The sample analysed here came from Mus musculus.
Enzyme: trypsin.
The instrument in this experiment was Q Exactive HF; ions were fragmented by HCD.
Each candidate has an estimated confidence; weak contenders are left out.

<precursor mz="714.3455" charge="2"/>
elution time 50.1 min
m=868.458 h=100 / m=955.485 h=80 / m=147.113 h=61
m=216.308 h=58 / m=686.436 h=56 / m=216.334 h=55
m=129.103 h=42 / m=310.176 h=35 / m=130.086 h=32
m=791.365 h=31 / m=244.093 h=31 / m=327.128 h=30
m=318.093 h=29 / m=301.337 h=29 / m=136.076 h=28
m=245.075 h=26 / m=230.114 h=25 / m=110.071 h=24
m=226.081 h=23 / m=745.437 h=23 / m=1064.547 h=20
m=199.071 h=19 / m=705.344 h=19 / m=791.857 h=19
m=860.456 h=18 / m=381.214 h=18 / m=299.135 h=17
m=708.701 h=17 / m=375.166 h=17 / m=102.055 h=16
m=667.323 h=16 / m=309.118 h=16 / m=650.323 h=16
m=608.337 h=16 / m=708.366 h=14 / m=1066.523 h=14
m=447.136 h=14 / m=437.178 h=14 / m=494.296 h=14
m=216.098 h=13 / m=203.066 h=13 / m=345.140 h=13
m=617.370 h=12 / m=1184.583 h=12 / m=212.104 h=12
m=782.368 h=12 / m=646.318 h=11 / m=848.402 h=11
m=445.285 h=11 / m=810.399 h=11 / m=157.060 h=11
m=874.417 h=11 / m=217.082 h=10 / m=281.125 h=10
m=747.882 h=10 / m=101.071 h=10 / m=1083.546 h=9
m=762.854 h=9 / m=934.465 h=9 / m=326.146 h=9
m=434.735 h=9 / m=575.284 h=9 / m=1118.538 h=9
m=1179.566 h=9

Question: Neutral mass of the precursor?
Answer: Computed: 1426.676 Da. Method: (m/z − 1.00728) × 2.

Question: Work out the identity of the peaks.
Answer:
m/z 101.071: immonium Q
m/z 102.055: a1
m/z 129.103: y1-H2O
m/z 130.086: y1-NH3
m/z 136.076: immonium Y
m/z 147.113: y1
m/z 212.104: int. TQ-H2O
m/z 216.098: a2
m/z 226.081: b2-H2O
m/z 230.114: int. TQ
m/z 244.093: b2
m/z 310.176: y2
m/z 327.128: b3-H2O
m/z 345.140: b3
m/z 375.166: int. PYN
m/z 381.214: y3
m/z 434.735: y7++
m/z 494.296: y4
m/z 608.337: y5
m/z 705.344: p-H2O++
m/z 868.458: y7
m/z 955.485: y8
m/z 1066.523: y9-NH3
m/z 1083.546: y9
m/z 1184.583: y10

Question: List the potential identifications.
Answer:
1) ENTQSPYNLAYK | confident, 99%

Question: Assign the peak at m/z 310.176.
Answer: At m/z 310.176 the ion is y2, which denotes the last 2 residues (YK), charge 1+.

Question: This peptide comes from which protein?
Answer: Renin receptor (Atp6ap2, Q9CYN9), residues 287 to 298.